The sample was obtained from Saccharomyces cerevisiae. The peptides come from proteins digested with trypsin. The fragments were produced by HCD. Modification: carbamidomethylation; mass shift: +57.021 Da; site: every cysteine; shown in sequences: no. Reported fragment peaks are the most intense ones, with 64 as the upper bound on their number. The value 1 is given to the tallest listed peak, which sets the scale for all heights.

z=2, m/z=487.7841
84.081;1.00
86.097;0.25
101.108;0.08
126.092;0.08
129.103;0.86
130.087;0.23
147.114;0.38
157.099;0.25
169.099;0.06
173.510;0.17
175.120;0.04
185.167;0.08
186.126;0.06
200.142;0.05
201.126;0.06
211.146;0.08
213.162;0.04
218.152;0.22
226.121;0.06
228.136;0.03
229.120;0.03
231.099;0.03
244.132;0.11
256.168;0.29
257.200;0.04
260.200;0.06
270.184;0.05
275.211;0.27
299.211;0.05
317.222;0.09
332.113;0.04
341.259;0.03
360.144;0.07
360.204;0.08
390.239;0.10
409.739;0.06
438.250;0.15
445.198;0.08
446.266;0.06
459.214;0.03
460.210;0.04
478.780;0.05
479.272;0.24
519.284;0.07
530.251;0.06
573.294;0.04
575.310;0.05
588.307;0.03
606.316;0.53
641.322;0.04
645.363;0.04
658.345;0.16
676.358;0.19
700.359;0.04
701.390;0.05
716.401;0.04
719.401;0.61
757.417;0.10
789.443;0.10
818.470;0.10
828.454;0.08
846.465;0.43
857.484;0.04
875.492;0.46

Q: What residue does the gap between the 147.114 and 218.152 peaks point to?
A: A residue mass of 71.037, that of alanine (A), matches the observed gap of 71.038.

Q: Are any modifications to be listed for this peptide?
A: No, none.

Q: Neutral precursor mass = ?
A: By the relation M = (m/z − 1.00728) × 2, M is 973.554 Da.

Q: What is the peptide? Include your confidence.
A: KGITEEVAK
Confidence: near certain, 99%
Runners-up: none close

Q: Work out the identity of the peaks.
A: K-NH3 immonium 84.08 | L/I immonium 86.10 | a1 101.11 | y1-H2O 129.10 | y1-NH3 130.09 | y1 147.11 | b2-NH3 169.10 | b2 186.13 | y2-H2O 200.14 | y2-NH3 201.13 | y2 218.15 | b3 299.21 | y3 317.22 | internal TEE 360.14 | y4 446.27 | internal TEEV 459.21 | precursor-H2O++ 478.78 | precursor-NH3++ 479.27 | y5 575.31 | b6-NH3 641.32 | b6 658.35 | y6 676.36 | b7 757.42 | y7 789.44 | b8 828.45 | y8 846.47
Likely also present: VGVLSEDKK, 2+, precursor 487.78. Ions: b2 157.10 | b3 256.17 | y2 275.21 | y3 390.24 | y4 519.28 | y5 606.32 | b7 700.36 | y6 719.40 | y7 818.47 | y8 875.49